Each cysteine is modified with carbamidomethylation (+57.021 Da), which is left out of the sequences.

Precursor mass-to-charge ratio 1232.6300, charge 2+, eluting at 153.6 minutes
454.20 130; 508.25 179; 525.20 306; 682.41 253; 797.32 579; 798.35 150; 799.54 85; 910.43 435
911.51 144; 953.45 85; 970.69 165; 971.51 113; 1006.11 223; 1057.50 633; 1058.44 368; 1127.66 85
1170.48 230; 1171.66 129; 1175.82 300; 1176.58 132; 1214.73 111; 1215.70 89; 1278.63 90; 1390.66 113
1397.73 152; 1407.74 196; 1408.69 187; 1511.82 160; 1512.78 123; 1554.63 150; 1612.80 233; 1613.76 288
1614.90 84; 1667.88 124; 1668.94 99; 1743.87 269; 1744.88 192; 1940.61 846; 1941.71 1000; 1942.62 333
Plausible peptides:
* NPEIAPVMTNNLLFIDTSAFTR, 99%
Modifications: none
Precursor error: -0.5 ppm
Cleavages seen: 12 of 21
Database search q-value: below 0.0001
Observed mass: 2463.245 Da
Residues whose order the peaks leave open: P2-I4, P6-V7, N11-L12, T17-R22
Explained peaks:
454.20 → b4
508.25 → b5-NH3
525.20 → b5
682.41 → y6
797.32 → y7
798.35 → y7 isotope
910.43 → y8
911.51 → y8 isotope
953.45 → b9
970.69 → y17^2
1006.11 → y18^2
1057.50 → y9
1058.44 → y9 isotope
1170.48 → y10
1171.66 → y10 isotope
1175.82 → y21^2
1390.66 → b13-NH3
1397.73 → y12
1407.74 → b13
1408.69 → b13 isotope
1511.82 → y13
1512.78 → y13 isotope
1554.63 → b14
1612.80 → y14
1613.76 → y14 isotope
1667.88 → b15
1668.94 → b15 isotope
1743.87 → y15
1744.88 → y15 isotope

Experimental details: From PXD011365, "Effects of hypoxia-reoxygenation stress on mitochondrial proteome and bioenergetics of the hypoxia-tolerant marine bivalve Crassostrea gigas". The material is from Magallana gigas. Sample conditions: material: gill mitochondria; extract: phosphoprotein-enriched mitochondrial proteins. Proteolysis was carried out with trypsin. Fragmentation = CID. Expect fragment mass errors of up to 0.5 m/z.